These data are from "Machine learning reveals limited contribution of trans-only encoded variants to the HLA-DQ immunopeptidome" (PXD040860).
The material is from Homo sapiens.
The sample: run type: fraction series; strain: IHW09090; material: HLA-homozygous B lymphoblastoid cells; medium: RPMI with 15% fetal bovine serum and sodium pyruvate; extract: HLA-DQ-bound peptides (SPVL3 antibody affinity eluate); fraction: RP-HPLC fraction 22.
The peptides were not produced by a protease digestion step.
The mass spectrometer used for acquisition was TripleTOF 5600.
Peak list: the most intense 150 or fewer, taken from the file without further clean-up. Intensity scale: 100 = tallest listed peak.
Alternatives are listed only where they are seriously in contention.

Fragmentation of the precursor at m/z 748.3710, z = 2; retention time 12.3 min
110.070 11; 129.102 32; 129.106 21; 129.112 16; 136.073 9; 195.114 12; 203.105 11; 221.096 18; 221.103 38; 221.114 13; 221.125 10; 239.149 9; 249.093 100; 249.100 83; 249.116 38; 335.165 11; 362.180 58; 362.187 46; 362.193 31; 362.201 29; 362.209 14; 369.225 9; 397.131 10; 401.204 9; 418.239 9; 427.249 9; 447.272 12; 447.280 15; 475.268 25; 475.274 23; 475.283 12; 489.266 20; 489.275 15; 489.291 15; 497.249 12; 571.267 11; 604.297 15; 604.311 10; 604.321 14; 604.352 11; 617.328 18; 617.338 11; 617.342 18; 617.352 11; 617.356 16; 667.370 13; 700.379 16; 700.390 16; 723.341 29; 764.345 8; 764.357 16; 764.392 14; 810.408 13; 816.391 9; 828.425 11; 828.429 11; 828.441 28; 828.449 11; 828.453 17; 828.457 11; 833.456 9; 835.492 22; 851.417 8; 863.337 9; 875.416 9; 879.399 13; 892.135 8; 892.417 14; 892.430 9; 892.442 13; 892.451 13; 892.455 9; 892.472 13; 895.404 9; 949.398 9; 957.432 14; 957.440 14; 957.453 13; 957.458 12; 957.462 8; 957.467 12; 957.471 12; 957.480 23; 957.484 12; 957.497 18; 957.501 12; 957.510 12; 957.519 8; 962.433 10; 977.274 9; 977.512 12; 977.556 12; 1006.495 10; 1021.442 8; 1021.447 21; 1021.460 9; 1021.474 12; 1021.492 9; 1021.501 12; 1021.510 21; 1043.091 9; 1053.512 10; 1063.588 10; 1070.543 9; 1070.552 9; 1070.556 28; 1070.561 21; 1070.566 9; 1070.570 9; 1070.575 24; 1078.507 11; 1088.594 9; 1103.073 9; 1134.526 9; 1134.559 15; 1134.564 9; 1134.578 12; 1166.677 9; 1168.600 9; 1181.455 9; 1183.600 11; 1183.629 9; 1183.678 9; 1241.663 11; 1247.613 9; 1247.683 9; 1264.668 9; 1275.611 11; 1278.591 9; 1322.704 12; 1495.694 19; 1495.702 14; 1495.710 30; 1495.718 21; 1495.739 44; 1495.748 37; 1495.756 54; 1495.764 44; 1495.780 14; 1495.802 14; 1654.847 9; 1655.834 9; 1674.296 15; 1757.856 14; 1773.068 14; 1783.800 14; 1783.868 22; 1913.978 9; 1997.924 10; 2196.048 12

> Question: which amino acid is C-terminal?
Glycine [G].

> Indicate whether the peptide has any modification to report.
Yep: cyclisation to pyroglutamate on the N-terminus and oxidation on M7.

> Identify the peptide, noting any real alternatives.
[-17.0265]-QHLLEQM[+15.9949]GAASRVG
P(correct): 99%

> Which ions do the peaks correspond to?
249.100 is b2 | 362.180 is b3 | 1495.739 is precursor | 221.103 is a2 | 475.268 is b4 | 957.480 is y10-64 | 1070.561 is y11-64 | 764.357 is y8 | 129.112 is immonium R | 700.379 is y8-64 | 1134.559 is y11 | 489.275 is y5 | 604.297 is b5 | 879.399 is b7 | 892.442 is y9 | 1021.474 is y10 | 447.272 is a4 | 617.338 is y7 | 828.429 is y9-64 | 110.070 is immonium H | 1078.507 is b10 | 418.239 is y4 | 875.416 is y9-17